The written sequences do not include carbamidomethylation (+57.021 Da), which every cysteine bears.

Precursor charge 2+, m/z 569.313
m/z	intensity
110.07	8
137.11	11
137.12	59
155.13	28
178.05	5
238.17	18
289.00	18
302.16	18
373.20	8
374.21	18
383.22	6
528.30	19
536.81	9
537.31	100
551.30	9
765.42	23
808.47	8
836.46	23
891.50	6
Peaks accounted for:
y1-H2O 137.12
y1 155.13
y2-CH4SO 238.17
y2 302.16
y3 373.20
b6-H2O²⁺ 374.21
b6²⁺ 383.22
p-CH4SO²⁺ 537.31
b4 551.30
b6 765.42
a7 808.47
b7 836.46
What it could be:
1. R(+10)QQQLTAM(ox)K(+8) - 99%
Mods: a heavy SILAC label on R1, oxidation on M8 and a heavy SILAC label on K9
Formula: C33[13C]12H82N10[15N]6O15S
Monoisotopic mass: 1136.6091 Da
Measured neutral mass: 1136.611 Da
Order taken from the database: R1-Q4, L5-T6

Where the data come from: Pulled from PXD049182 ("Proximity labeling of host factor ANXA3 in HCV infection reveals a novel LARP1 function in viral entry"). Recorded for this sample: organism: Homo sapiens; hepatitis C virus; strain: Huh7.5; material: cell lysate streptavidin pull-down; extract: biotinylated proteins, streptavidin enrichment, in-gel trypsin digest. Peptides were generated by digestion with trypsin. Mass spectrometer: Q Exactive. Fragmentation method: HCD.